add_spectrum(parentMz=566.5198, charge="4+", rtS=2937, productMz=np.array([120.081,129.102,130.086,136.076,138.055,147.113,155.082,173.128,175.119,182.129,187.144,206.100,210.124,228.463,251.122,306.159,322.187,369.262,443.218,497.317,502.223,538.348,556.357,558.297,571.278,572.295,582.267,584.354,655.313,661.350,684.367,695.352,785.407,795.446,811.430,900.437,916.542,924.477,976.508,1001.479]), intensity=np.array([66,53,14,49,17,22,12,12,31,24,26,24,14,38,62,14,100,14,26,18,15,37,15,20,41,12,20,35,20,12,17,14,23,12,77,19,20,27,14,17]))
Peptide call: MFNTSRIPGEETDTIQHMR
Assignment confidence: very likely, 90%
Chemical formula: C94H151N29O32S2; Cleavages seen: 8 of 18; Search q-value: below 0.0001; Observed mass: 2262.050 Da; Residues the ladder does not order: M1-E11
Identified fragments: 120.081 (F immonium), 251.122 (a2), 571.278 (y4), 175.119 (y1), 443.218 (y3), 785.407 (y6), 900.437 (y7), 1001.479 (y8), 684.367 (y5), 306.159 (y2)

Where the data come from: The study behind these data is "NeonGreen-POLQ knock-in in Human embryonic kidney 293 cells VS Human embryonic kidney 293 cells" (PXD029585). Origin (species): Homo sapiens. Protein digestion was performed with trypsin. How were the spectra acquired? On Orbitrap Exploris 480, using HCD.